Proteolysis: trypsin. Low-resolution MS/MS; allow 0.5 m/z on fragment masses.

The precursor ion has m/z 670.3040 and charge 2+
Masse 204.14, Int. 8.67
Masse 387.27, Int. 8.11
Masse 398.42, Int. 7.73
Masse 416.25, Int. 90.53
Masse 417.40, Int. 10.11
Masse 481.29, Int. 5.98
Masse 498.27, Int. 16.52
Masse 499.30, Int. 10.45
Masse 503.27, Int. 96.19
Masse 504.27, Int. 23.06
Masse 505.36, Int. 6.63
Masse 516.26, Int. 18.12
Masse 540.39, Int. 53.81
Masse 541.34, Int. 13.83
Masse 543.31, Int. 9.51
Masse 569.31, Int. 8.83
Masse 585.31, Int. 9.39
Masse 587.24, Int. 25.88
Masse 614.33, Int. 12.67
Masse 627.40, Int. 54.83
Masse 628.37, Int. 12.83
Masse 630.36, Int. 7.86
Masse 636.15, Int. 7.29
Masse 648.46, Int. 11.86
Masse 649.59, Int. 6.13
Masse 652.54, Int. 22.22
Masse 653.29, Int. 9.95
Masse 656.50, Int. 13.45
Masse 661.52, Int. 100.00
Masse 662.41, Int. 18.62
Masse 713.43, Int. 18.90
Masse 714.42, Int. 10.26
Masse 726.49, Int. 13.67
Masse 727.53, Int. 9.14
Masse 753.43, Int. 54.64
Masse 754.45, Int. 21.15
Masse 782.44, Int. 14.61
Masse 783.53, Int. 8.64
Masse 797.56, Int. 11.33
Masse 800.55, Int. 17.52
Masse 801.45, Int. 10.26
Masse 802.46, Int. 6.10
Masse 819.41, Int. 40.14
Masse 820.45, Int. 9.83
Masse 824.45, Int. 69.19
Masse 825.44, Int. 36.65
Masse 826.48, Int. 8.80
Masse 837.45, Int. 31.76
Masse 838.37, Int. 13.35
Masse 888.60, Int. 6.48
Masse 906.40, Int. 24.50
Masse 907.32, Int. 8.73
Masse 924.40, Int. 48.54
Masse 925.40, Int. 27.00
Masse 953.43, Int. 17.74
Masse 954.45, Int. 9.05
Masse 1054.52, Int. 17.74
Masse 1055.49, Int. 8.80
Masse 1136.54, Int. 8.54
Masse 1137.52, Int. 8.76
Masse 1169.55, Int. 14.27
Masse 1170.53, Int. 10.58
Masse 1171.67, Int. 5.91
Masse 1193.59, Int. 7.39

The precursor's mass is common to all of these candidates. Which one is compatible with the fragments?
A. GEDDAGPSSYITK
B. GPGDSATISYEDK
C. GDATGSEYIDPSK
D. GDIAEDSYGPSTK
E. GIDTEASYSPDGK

E, sequence GIDTEASYSPDGK. Tally of matched b and y ions: 3 for A, 2 for B, 2 for C, 3 for D and 16 for E.

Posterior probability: 99%
Peak assignments:
y2	204.14
b4	387.27
y4	416.25
y4 iso1	417.40
b5-H2O	498.27
y5	503.27
y5 iso1	504.27
b5	516.26
b6-H2O	569.31
y11²⁺	585.31
b6	587.24
parent-H2O²⁺	661.52
y7	753.43
y7 iso1	754.45
b8-H2O	819.41
b8-H2O iso1	820.45
y8	824.45
y8 iso1	825.44
b8	837.45
b8 iso1	838.37
b9-H2O	906.40
b9-H2O iso1	907.32
b9	924.40
b9 iso1	925.40
y9	953.43
y9 iso1	954.45
y10	1054.52
y10 iso1	1055.49
b11	1136.54
y11	1169.55
y11 iso1	1170.53
b12	1193.59